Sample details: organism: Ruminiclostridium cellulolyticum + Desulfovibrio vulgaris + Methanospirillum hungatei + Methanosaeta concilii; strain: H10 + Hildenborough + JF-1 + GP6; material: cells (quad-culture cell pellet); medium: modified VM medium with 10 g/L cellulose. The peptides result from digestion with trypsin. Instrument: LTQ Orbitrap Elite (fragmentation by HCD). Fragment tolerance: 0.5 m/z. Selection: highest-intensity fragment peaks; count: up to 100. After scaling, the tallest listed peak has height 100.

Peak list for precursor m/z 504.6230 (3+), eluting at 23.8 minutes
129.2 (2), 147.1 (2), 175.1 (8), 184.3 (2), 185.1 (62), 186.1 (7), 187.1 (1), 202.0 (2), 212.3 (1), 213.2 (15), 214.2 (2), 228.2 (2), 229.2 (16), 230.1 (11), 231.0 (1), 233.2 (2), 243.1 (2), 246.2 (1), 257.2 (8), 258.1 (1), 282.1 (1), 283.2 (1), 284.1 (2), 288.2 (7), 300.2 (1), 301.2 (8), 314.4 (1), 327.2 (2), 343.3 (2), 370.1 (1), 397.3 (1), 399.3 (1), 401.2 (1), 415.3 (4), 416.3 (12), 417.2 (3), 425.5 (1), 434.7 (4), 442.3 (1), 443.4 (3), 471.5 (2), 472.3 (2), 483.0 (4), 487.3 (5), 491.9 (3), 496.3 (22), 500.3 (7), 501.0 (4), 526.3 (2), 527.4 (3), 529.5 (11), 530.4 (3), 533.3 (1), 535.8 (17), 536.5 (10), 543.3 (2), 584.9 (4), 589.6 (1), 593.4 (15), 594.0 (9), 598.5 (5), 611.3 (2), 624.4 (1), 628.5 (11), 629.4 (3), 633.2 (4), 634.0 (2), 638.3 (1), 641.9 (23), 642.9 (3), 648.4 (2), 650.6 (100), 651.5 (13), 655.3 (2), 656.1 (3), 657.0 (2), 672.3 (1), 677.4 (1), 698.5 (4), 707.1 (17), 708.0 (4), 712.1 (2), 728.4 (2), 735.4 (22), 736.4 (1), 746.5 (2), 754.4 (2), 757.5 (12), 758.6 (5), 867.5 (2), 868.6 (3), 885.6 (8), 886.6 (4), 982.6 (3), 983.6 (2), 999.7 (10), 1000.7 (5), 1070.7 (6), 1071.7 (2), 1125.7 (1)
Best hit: VINDANQEVIKIR
How sure: high, 99%
Modifications: none
Chemical formula: C65H114N20O21
Monoisotopic mass: 1510.8467 Da
Precursor mass error: +0.3 ppm
Matched intensity: 60%
Bond coverage: 12 of 12
Interpreted peaks:
* 175.1 = y1
* 185.1 = a2
* 213.2 = b2
* 257.2 = b5²⁺
* 288.2 = y2
* 416.3 = y3
* 417.2 = y3 isotope
* 443.4 = y7²⁺
* 496.3 = b5-NH3
* 500.3 = y8²⁺
* 529.5 = y4
* 530.4 = y4 isotope
* 535.8 = y9²⁺
* 593.4 = y10²⁺
* 628.5 = y5
* 629.4 = y5 isotope
* 650.6 = y11²⁺
* 707.1 = y12²⁺
* 757.5 = y6
* 758.6 = y6 isotope
* 868.6 = y7-NH3
* 885.6 = y7
* 886.6 = y7 isotope
* 982.6 = y8-NH3
* 999.7 = y8
* 1000.7 = y8 isotope
* 1070.7 = y9
* 1071.7 = y9 isotope